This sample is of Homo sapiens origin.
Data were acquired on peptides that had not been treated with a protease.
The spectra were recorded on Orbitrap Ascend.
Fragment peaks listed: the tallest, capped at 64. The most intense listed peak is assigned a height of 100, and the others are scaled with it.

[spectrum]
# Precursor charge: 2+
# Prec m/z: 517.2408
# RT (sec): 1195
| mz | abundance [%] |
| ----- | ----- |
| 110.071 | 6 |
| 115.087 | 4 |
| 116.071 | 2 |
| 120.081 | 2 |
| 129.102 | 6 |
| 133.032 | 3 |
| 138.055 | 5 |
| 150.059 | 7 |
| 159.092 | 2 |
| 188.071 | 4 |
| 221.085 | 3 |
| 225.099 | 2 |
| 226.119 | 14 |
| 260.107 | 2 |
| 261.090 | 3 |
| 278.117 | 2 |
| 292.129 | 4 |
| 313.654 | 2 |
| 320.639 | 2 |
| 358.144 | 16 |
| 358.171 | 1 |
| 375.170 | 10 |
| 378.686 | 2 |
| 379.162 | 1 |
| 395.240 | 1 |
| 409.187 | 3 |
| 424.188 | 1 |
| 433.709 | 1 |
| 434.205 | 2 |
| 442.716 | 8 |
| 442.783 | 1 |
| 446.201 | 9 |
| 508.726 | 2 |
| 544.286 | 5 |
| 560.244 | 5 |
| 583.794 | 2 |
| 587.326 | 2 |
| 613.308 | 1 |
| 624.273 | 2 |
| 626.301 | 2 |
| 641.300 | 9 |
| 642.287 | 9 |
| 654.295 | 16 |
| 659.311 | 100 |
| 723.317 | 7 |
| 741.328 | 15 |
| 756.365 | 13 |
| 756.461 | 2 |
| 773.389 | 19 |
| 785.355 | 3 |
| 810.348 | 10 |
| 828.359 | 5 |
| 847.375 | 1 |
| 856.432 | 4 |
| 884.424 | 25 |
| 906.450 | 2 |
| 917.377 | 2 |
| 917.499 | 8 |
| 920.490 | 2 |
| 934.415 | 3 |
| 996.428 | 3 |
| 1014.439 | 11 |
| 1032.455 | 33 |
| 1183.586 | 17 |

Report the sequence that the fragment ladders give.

At charge 2+, a precursor m/z of 517.2408 gives a neutral mass of 1032.467 Da.

Reading the y ions from the C-terminus, with water plus a proton (19.018) as the start:
y1 150.059: +131.041 = M
y2 278.117: +128.058 = Q
y3 375.170: +97.053 = P
y(n) 847.375: +472.205 = an open gap
y(n) 934.415: +87.040 = S
Taking the last y ion from MH+ leaves 99.06 = V

Reading from the N-terminal end, the b series starts at a proton (1.007):
b(n) 544.286: +543.279 = an open gap
b(n) 659.311: +115.025 = D
b(n) 756.365: +97.054 = P
b(n) 884.424: +128.059 = Q
From the last b ion to the whole peptide (MH+, less water): 131.04 = M

Joining the ladders at b 544.286 and y 847.375: 357.18 = an open gap

Sequence with mass gaps: VS{357.18}DPQM.

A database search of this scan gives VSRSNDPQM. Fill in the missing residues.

357.18: RSN, 357.176 by calculation
Calculated mass 1032.466 Da; observed 1032.467 Da.

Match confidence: very strong
Assigned peaks: 150.059 = y(1) | 278.117 = y(2) | 375.170 = y(3) | 847.375 = y(7) | 424.188 = y(7)++ | 934.415 = y(8) | 544.286 = b(5) | 659.311 = b(6) | 756.365 = b(7) | 378.686 = b(7)++ | 884.424 = b(8) | 442.716 = b(8)++ | 260.107 = y(2)-H2O | 261.090 = y(2)-NH3 | 358.144 = y(3)-NH3 | 917.377 = y(8)-NH3 | 641.300 = b(6)-H2O | 642.287 = b(6)-NH3 | 433.709 = b(8)-H2O++ | 434.205 = b(8)-NH3++ | 856.432 = a(8) | 508.726 = precursor-NH3++ | 226.119 = PQ internal